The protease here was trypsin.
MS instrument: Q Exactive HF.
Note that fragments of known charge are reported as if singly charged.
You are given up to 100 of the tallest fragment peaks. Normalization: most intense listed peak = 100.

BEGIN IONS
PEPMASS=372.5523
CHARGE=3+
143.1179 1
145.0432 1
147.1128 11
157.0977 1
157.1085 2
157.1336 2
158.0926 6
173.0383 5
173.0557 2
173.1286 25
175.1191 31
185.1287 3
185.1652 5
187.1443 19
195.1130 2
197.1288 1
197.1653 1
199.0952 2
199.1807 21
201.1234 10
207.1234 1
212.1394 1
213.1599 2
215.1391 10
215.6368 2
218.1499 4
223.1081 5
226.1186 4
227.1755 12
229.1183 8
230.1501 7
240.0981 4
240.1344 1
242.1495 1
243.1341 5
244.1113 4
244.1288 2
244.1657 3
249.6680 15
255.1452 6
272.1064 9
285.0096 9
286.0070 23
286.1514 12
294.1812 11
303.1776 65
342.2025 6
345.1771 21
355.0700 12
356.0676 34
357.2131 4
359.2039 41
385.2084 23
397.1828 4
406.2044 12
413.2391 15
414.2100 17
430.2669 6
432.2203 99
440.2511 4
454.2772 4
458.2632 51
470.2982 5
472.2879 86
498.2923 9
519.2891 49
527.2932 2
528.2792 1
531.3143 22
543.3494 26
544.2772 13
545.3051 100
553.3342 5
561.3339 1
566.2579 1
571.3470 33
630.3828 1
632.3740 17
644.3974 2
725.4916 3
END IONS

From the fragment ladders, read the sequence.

The precursor has m/z 372.5523 and charge 3+, which gives a neutral mass of 1114.635 Da.

y ions: C-terminus first, starting mass water plus a proton (19.018):
y1 175.1191: +156.1013 = R
y2 303.1776: +128.0585 = Q
y3 432.2203: +129.0427 = E
y4 545.3051: +113.0848 = L/I
Final y -> MH+: 570.34 = an unresolved gap

b series, read from the N-terminus, starting from a proton (1.007):
b2 230.1501: +229.1428 = a gap (could be K + T, in either order)
b3 345.1771: +115.0270 = D
b4 458.2632: +113.0861 = L/I
b5 571.3470: +113.0838 = L/I

The steps fix [229.1428]DLLLEQR, where a mass stands for residues that they leave open. Each L may be isoleucine.

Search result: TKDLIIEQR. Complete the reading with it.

TK weighs 229.143, for the gap of 229.1428.
Calculated mass 1114.635 Da; observed 1114.635 Da.

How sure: 0.99
Fragment matches: 157.1085 is y1-18; 158.0926 is y1-17; 175.1191 is y1; 199.1807 is internal LI-28; 201.1234 is internal DL-28; 212.1394 is b2-18; 215.1391 is internal IE-28; 227.1755 is internal LI; 229.1183 is internal DL; 230.1501 is b2; 243.1341 is internal IE; 244.1288 is internal KD; 286.1514 is y2-17; 303.1776 is y2; 342.2025 is internal DLI; 345.1771 is b3; 357.2131 is internal KDL; 414.2100 is y3-18; 430.2669 is a4; 432.2203 is y3; 440.2511 is b4-18; 458.2632 is b4; 470.2982 is internal KDLI; 527.2932 is y4-18; 528.2792 is y4-17; 543.3494 is a5; 545.3051 is y4; 553.3342 is b5-18; 571.3470 is b5